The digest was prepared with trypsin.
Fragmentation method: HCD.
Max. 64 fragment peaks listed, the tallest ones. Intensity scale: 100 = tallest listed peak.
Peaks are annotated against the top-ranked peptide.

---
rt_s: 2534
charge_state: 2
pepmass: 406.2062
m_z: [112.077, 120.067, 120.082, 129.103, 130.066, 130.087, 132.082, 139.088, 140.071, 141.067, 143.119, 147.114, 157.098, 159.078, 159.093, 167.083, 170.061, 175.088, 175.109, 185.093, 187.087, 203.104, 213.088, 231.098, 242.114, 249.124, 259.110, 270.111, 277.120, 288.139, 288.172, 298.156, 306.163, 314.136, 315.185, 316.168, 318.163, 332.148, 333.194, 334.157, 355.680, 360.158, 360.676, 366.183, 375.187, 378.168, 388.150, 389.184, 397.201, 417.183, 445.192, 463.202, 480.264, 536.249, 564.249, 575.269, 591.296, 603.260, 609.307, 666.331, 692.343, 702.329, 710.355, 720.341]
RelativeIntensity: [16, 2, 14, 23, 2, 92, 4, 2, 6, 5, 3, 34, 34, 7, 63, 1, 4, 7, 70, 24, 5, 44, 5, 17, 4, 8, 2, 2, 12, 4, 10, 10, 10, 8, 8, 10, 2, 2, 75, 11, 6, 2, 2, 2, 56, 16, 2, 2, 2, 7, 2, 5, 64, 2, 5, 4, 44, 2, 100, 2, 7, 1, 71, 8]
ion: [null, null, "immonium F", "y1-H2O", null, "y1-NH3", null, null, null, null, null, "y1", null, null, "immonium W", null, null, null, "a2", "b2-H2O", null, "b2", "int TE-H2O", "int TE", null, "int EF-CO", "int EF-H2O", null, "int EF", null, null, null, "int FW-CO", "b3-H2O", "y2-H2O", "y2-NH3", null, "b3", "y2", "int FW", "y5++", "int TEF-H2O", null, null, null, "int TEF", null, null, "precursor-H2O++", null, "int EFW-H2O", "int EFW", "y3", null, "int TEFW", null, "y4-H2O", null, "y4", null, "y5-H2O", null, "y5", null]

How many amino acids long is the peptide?
6 residues.

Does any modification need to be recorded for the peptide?
No.

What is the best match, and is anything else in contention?
TTEFWK
Estimated confidence: very strong, 99%

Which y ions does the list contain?
y1, y2, y3, y4 and y5.